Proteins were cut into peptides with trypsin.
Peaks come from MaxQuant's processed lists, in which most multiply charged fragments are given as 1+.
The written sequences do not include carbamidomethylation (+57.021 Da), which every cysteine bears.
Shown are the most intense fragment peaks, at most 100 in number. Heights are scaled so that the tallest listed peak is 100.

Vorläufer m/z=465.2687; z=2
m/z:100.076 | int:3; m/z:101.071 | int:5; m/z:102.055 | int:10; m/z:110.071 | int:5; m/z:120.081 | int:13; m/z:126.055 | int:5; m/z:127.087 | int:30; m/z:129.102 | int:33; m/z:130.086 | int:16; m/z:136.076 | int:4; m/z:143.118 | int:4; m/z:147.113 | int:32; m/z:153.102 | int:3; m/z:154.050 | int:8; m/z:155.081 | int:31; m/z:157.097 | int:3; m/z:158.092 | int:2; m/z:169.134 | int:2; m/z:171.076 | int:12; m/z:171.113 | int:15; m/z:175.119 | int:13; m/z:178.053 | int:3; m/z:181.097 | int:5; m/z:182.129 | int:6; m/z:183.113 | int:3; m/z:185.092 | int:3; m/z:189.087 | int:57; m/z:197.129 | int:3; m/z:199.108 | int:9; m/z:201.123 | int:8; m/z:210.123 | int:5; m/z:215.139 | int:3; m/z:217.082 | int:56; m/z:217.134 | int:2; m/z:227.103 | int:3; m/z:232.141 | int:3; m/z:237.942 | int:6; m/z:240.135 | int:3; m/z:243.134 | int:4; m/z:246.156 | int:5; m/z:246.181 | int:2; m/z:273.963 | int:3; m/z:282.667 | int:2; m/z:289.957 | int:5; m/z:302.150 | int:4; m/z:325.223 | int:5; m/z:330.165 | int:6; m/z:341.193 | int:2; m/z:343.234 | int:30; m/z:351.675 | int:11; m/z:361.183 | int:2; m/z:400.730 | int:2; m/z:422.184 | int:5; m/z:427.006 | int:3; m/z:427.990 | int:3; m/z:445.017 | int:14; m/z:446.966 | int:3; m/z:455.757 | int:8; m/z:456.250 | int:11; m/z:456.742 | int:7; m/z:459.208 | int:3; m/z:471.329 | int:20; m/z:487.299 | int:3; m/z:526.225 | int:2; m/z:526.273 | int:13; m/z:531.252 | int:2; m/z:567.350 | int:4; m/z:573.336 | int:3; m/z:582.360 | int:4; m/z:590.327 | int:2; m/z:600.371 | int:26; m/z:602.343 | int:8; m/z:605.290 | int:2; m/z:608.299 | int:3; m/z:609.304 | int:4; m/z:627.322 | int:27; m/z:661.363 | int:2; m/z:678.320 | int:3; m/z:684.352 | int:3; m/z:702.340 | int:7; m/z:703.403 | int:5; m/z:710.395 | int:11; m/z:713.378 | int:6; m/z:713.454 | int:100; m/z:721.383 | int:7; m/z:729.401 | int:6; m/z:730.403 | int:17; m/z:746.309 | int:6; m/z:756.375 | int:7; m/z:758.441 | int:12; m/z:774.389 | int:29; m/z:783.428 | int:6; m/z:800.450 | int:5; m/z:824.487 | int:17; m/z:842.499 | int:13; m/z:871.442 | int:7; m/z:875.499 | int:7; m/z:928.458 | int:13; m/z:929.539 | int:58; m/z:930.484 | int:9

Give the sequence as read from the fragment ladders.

From precursor m/z 465.2687 and charge 2+, the neutral mass comes to 928.523 Da.

y series, read from the C-terminus, beginning at water plus a proton (19.018):
y1 147.113: +128.095 = K
y2 246.181: +99.068 = V
y3 343.234: +97.053 = P
y4 471.329: +128.095 = K
y5 600.371: +129.042 = E
y6 713.454: +113.083 = L/I
y7 842.499: +129.045 = E
MH+ - last y ion: 87.03 = S

From the N-terminus, the b series, with one proton (1.007) as its origin:
b2 217.082: +216.075 = maybe D + T, or E + S; order not shown
b3 330.165: +113.083 = L/I
b4 459.208: +129.043 = E
b6 684.352: +225.144 = maybe K + P; order not shown
b7 783.428: +99.076 = V
Spacing between the final b ion and MH+ minus water: 128.09 = K

For the matched peptide, SELEKPVK, the calculated mass is 928.523 Da. The mass differences alone cannot distinguish L from I.

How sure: 99%
Assignments:
- 147.113: y1
- 246.181: y2
- 343.234: y3
- 471.329: y4
- 600.371: y5
- 713.454: y6
- 842.499: y7
- 217.082: b2
- 330.165: b3
- 459.208: b4
- 684.352: b6
- 783.428: b7
- 129.102: y1-H2O
- 130.086: y1-NH3
- 325.223: y3-H2O
- 582.360: y5-H2O
- 824.487: y7-H2O
- 189.087: a2
- 102.055: imm(E)